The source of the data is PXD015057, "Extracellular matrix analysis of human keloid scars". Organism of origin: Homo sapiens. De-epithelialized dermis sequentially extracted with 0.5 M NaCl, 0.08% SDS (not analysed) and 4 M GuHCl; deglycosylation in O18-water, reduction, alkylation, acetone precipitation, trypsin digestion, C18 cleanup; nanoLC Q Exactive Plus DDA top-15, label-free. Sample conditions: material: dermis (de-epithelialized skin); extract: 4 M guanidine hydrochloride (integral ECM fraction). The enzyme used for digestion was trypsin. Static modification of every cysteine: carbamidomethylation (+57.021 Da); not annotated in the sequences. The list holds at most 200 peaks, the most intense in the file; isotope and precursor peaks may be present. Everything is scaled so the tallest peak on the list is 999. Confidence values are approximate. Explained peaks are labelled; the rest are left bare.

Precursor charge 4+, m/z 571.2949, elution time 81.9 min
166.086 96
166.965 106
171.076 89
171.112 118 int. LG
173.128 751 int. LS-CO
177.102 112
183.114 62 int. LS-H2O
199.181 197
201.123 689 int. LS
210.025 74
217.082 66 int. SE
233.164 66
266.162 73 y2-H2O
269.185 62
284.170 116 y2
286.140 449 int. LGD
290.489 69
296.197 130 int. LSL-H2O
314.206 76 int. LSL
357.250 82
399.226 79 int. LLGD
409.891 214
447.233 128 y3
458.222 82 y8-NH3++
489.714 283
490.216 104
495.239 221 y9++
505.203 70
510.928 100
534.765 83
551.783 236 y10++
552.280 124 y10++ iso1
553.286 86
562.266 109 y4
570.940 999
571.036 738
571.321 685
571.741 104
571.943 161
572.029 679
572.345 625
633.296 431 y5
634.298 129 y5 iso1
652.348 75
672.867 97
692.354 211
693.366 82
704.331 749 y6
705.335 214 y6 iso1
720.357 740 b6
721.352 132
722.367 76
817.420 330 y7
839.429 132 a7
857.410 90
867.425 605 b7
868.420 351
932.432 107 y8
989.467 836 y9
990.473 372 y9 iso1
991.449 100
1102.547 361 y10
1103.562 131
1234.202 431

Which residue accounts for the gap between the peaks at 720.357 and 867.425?
The gap amounts to 147.068; the matching residue is phenylalanine (F) at residue mass 147.068.

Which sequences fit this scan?
KIDFSEFLSLLGDIAADYHK (prob. 0.90)

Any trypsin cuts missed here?
1: after K1.